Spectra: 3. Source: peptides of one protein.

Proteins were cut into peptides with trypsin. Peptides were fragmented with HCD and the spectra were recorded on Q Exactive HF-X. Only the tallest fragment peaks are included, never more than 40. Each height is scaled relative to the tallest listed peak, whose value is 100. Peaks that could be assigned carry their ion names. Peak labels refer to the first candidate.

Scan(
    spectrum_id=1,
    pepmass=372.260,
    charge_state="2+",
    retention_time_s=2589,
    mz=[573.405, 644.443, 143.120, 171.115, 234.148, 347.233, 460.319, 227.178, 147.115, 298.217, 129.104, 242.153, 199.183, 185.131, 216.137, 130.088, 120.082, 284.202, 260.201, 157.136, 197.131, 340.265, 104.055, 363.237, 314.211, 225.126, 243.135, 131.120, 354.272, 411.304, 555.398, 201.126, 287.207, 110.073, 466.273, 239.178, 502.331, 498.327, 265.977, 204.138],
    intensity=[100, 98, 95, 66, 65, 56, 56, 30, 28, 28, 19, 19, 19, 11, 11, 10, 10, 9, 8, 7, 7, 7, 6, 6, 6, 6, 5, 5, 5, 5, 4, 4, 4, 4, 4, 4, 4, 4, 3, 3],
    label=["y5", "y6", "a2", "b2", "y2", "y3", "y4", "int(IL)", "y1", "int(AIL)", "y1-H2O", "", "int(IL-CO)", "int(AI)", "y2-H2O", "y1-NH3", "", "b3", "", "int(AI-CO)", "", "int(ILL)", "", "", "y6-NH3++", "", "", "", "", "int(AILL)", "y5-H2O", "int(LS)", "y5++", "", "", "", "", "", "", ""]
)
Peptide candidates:
1) VAILLSK [0.99]

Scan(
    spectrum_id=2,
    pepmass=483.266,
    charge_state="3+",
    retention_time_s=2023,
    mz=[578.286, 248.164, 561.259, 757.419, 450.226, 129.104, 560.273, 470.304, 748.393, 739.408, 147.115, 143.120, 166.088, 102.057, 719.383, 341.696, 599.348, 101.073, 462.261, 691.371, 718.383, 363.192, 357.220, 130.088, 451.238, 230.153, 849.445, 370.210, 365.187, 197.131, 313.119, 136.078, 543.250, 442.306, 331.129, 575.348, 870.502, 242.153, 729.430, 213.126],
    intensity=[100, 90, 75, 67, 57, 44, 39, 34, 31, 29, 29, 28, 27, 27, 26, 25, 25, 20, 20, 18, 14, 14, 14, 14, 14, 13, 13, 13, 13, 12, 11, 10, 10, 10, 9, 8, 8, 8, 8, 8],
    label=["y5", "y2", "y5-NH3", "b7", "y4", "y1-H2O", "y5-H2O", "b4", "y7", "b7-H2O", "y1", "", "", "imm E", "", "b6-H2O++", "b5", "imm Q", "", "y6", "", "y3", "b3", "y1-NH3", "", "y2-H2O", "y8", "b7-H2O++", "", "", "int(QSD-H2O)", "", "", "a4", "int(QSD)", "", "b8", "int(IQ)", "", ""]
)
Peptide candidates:
1) KVEIETGIQSDTK [0.99]

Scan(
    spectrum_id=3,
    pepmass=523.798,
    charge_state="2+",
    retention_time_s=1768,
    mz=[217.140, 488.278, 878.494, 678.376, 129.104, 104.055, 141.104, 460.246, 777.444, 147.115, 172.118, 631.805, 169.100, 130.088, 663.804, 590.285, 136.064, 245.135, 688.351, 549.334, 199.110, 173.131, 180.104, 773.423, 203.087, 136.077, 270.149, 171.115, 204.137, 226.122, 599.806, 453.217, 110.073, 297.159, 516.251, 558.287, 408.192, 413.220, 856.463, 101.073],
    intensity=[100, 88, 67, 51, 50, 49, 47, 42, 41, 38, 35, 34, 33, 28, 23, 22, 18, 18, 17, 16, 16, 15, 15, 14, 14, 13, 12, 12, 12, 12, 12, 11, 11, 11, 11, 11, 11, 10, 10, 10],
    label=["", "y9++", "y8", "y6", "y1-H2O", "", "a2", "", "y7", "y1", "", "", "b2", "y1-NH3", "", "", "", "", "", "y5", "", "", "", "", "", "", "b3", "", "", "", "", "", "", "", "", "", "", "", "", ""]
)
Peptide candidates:
1) APTVETTTVK [0.99]

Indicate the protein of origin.
HlyD family efflux transporter periplasmic adaptor subunit (RAK27_02255, A0AAW9JQ85, Carnobacterium maltaromaticum).

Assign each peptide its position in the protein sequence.
APTVETTTVK (32-41), VAILLSK (134-140), KVEIETGIQSDTK (244-256).

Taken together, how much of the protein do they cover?
The peptides include 30 of the 286 residues of the protein (10%).